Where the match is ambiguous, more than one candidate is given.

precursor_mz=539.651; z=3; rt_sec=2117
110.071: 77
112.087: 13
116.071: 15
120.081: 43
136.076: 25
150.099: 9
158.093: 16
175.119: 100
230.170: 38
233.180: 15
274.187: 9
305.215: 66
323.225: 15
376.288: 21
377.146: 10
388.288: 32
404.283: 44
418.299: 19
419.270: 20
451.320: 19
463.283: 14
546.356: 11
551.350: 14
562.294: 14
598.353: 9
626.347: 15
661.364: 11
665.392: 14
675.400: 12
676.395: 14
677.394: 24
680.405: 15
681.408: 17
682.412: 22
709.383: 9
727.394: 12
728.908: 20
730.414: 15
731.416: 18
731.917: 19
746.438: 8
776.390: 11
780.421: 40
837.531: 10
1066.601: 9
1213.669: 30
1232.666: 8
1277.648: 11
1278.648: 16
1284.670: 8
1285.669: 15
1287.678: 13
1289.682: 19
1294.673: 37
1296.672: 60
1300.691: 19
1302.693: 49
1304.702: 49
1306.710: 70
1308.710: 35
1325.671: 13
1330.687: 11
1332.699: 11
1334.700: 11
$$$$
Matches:
* [TMTpro]-VFNDMK[TMTpro]VR (99%)
Molecular formula: C60[13C]14H123N15[15N]4O18S
Bond coverage: 6 of 7
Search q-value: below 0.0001
Measured neutral mass: 1615.931 Da
Fragment assignments:
ion	m/z
imm. R-NH3	112.087
imm. F	120.081
y1-NH3	158.093
y1	175.119
y2	274.187
tag ion	305.215
a1	376.288
internal FND	377.146
b1	404.283
y4^2	419.270
b2	551.350
b3	665.392
b4	780.421
y4	837.531
y6	1066.601
y7	1213.669

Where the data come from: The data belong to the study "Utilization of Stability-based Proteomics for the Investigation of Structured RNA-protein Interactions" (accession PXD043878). In terms of species, the sample is from Homo sapiens. The sample: strain: LNCaP; material: nuclear lysate. The digestion used trypsin. The measurements used Orbitrap Exploris 480 as the mass spectrometer and HCD for fragmentation.